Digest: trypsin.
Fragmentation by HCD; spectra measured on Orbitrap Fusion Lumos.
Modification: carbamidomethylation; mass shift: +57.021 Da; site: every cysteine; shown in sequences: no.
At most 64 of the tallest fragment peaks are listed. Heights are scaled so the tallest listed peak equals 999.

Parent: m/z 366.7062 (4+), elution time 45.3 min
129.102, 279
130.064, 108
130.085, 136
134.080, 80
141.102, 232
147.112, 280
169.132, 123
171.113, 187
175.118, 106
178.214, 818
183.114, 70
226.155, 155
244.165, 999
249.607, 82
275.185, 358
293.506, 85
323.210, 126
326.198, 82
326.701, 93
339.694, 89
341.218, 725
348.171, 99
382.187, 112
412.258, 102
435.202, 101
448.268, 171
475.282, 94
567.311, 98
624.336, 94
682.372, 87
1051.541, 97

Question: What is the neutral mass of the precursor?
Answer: 1462.796 Da, obtained as 4 × (m/z − 1.00728).

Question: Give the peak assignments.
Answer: y1 +K at 147.112 | y2 +P at 244.165 | y3 +P at 341.218 | y3^2 at 171.113 | y4 +A at 412.258 | b3 +LMH at 382.187 | b4 +K[GG] at 624.336 | y1-H2O at 129.102 | y1-NH3 at 130.085 | y2-H2O at 226.155 | y3-H2O at 323.210

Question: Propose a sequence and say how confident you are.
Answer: LMHK[GG]LSVEAPPK [0.99]